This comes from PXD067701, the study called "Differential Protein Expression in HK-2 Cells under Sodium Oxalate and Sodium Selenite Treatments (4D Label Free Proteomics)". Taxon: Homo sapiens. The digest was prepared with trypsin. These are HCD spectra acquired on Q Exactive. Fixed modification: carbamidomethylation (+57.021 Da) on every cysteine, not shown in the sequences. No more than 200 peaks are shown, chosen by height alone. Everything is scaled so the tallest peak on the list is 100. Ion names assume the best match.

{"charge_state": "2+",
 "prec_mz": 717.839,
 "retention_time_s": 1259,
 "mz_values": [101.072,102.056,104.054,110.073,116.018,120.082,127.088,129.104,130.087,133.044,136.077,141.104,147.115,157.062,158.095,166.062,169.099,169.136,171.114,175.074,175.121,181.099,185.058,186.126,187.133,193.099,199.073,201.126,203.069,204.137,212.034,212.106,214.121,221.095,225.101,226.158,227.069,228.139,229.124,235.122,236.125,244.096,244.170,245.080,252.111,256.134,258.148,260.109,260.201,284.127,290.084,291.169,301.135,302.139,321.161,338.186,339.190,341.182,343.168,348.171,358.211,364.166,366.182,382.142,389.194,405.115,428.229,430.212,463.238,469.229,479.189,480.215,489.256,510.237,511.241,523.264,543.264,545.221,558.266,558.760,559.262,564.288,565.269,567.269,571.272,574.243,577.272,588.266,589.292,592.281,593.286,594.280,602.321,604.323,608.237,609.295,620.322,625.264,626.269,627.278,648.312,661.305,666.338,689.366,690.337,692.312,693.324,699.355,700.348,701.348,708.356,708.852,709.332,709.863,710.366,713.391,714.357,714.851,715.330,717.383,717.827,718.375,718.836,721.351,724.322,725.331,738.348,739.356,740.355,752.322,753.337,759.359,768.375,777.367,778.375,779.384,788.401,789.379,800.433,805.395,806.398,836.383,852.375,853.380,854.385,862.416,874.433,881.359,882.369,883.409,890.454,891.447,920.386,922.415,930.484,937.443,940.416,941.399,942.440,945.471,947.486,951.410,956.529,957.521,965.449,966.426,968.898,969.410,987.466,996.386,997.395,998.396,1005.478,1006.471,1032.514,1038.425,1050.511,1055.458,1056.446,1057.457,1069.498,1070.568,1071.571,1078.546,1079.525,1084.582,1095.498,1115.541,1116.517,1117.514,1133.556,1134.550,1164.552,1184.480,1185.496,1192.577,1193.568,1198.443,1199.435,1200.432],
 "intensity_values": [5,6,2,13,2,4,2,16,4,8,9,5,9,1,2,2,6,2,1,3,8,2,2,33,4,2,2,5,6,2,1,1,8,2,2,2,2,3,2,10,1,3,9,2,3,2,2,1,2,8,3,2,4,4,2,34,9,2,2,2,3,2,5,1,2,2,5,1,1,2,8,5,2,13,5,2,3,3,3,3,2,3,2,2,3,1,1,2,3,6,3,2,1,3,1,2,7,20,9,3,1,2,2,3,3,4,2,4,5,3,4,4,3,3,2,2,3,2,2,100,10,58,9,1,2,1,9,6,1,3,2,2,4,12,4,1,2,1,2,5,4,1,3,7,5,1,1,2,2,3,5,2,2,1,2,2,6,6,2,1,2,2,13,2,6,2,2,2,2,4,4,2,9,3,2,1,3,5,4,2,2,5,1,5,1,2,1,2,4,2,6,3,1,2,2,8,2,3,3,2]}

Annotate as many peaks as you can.
y1 (147.115), y2 (204.137), y3 (291.169), y4 (428.229), y5 (543.264), y6 (690.337), y7 (777.367), y8 (890.454), y9 (1005.478), y10 (1133.556), y10++ (567.269), b2 (203.069), b3 (302.139), b5 (545.221), y1-H2O (129.104), y1-NH3 (130.087), y2-H2O (186.126), y7-H2O (759.359), y9-H2O (987.466), y10-H2O (1115.541), y10-NH3 (1116.517), y10-H2O++ (558.266), y10-NH3++ (558.760), b2-H2O (185.058), b3-H2O (284.127), a2 (175.074), parent-NH3++ (709.332), Q immonium (101.072), H immonium (110.073), F immonium (120.082), y10-NH3++ iso1 (559.262), y7 iso1 (778.375), y7 iso2 (779.384), y10-NH3 iso1 (1117.514), y10 iso1 (1134.550)

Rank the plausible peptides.
- DSVQDISFDHSGK (confidence 0.99)

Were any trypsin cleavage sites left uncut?
Missed cleavages: none.